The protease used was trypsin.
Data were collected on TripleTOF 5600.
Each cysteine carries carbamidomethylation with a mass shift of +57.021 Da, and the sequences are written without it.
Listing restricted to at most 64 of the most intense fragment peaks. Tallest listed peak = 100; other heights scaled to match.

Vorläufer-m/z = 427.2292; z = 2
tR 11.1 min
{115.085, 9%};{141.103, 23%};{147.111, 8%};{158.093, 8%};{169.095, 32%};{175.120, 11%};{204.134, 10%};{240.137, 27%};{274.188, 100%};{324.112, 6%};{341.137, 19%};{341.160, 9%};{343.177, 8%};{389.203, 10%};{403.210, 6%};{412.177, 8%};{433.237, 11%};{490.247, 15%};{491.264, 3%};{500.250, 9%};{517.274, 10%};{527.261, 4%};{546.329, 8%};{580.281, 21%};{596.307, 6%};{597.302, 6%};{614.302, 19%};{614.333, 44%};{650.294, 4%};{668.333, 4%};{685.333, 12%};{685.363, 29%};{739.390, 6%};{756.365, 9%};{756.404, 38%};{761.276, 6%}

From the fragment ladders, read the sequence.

A precursor at m/z 427.2292 with charge 2+ means a neutral mass of 852.444 Da.

From a start of water plus a proton (19.018), the y ions read from the C-terminal end:
y1 175.120: +156.102 = R
y2 274.188: +99.068 = V
y3 389.203: +115.015 = D
y4 517.274: +128.071 = Q
y5 614.333: +97.059 = P
y6 685.363: +71.030 = A
y7 756.404: +71.041 = A
Final y -> MH+: 97.05 = P

From the N-terminus, the b series, with one proton (1.007) as its origin:
b2 169.095: +168.088 = a gap that could be A + P
b3 240.137: +71.042 = A
b? 580.281: +340.144 = an open gap
Delta mass, final b ion to full peptide (MH+ minus water): 255.16 = a gap that could be R + V

Result: PAAPQDVR, 852.445 Da (calculated).

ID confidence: 99%
Fragment ions:
141.10  a2
158.09  y1-NH3
169.10  b2
175.12  y1
240.14  b3
274.19  y2
343.18  y6++
389.20  y3
500.25  y4-NH3
517.27  y4
580.28  b6
596.31  y5-H2O
597.30  y5-NH3
614.33  y5
668.33  y6-NH3
685.36  y6
739.39  y7-NH3
756.40  y7